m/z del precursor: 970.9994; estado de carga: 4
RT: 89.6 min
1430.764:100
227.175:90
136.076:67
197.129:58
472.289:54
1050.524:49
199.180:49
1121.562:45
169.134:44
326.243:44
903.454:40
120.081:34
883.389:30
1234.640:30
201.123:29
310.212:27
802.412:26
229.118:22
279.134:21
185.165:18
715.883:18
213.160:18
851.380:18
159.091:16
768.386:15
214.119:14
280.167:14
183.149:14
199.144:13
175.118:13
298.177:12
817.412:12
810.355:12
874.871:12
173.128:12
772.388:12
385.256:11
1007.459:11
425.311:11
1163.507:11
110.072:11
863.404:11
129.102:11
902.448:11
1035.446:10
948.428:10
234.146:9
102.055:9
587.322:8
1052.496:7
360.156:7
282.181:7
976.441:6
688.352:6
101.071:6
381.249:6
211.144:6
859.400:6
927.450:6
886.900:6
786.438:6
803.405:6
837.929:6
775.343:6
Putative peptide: LLVVTDPNTDHQPIMEASYVNIPVIAFTNTDSPLR
Posterior probability: 90%
Other possibilities: none found
Formula: C173H274N44O55S; Precursor error: -0.8 ppm; Share of listed intensity explained: 77%; Backbone bonds with an ion: 16 of 34; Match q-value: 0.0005; Observed mass: 3879.968 Da
Identified fragments:
- imm(Q), 101.071
- imm(E), 102.055
- imm(H), 110.072
- imm(F), 120.081
- imm(Y), 136.076
- int(PV-CO), 169.134
- int(VT-CO), 173.128
- y1, 175.118
- int(PI-CO), 183.149
- int(LV-CO), 185.165
- int(PV), 197.129
- int(VV), 199.144
- a2, 199.180
- int(VT), 201.123
- int(PI), 211.144
- int(LV), 213.160
- int(VN), 214.119
- b2, 227.175
- int(SPL-H2O), 280.167
- int(SPL), 298.177
- int(IPV), 310.212
- b3, 326.243
- int(PVIA), 381.249
- y3, 385.256
- b4, 425.311
- y4, 472.289
- y5, 587.322
- y6, 688.352
- y13++, 715.883
- y7, 802.412
- b15++, 837.929
- b16++, 902.448
- y8, 903.454
- y9, 1050.524
- y10, 1121.562
- y11, 1234.640
- y13, 1430.764

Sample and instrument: The sample was obtained from Drosophila melanogaster. Cleaved with trypsin. Instrument: Q Exactive; fragmentation: HCD.